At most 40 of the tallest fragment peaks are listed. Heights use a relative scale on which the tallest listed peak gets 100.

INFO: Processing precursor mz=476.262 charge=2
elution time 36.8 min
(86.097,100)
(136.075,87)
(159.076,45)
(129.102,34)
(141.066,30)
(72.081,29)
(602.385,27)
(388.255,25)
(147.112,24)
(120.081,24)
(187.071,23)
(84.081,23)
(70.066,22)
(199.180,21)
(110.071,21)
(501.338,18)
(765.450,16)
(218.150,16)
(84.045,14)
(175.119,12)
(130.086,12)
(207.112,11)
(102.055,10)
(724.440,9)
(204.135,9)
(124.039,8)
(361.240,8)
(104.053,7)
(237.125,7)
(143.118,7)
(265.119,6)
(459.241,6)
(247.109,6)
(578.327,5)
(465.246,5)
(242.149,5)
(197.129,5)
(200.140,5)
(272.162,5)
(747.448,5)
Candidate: GEYTIGLAK (almost certain)
Modifications: none
Formula: C43H70N10O14
Share of listed intensity explained: 68%
Bonds covered: 6 of 8
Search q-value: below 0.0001
Precursor neutral mass: 950.509 Da
Assignments: 84.045 is imm. E-H2O, 84.081 is imm. K-NH3, 86.097 is imm. L/I, 102.055 is imm. E, 129.102 is y1-H2O, 130.086 is y1-NH3, 136.075 is imm. Y, 147.112 is y1, 159.076 is a2, 187.071 is b2, 200.140 is y2-H2O, 218.150 is y2, 237.125 is int YT-CO, 242.149 is int GLA, 247.109 is int YT-H2O, 265.119 is int YT, 272.162 is int TIG, 388.255 is y4, 501.338 is y5, 602.385 is y6, 747.448 is y7-H2O, 765.450 is y7

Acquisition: Sample from Maribacter sp. MAR_2009_72. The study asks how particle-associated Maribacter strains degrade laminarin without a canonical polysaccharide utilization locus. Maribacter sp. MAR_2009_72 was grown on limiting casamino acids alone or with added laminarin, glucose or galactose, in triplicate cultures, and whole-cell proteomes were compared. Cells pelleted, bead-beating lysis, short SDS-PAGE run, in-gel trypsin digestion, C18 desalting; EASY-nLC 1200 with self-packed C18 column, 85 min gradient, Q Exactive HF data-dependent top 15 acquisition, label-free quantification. Experimental condition: strain: MAR_2009_72 (DSM 29384); material: cells; medium: HaHa_100V with 0.3 g/L casamino acids; treatment: galactose; dose: 2 g/L; time: harvest at OD600 0.25. Digested with trypsin. Instrument = Q Exactive HF; fragmentation = HCD.